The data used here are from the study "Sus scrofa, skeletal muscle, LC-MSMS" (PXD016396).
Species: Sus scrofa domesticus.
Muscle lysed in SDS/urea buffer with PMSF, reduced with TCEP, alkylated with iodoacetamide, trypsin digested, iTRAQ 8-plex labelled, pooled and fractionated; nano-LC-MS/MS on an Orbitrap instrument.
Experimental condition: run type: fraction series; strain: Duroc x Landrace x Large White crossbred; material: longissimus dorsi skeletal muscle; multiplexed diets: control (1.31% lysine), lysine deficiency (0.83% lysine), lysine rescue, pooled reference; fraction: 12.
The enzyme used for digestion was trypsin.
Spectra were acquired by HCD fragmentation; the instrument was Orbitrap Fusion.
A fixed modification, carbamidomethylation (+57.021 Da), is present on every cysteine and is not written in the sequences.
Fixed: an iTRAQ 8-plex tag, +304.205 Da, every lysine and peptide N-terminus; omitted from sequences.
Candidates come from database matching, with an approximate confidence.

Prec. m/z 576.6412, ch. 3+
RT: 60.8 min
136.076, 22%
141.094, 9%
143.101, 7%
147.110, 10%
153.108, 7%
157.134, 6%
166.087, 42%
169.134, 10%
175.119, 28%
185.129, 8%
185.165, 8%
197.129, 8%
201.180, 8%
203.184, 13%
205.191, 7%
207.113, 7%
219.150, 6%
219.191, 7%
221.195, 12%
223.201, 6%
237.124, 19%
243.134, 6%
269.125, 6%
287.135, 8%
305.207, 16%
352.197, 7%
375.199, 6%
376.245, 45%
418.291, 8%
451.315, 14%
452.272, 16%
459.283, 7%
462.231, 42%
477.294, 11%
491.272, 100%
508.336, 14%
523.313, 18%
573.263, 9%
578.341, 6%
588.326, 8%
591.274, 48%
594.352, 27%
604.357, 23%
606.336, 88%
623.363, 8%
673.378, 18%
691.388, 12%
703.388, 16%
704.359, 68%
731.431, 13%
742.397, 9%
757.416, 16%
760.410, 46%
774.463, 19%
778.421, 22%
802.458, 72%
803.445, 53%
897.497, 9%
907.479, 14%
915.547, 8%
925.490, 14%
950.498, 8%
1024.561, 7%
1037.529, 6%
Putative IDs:
1. ADISSFVIESAER, 0.99
Modifications: only the fixed ones
Chemical formula: C68[13C]7H122N19[15N]O26
Explained intensity: 44%
Bonds covered: 11 of 12
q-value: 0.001
Fragment assignments: 175.119 y1; 243.134 int IE; 287.135 y2-NH3; 375.199 y3; 376.245 b1; 462.231 y4; 491.272 b2; 573.263 y5-H2O; 591.274 y5; 604.357 b3; 673.378 b4-H2O; 691.388 b4; 704.359 y6; 760.410 b5-H2O; 778.421 b5; 897.497 a6; 907.479 b6-H2O; 925.490 b6; 950.498 y8; 1024.561 b7; 1037.529 y9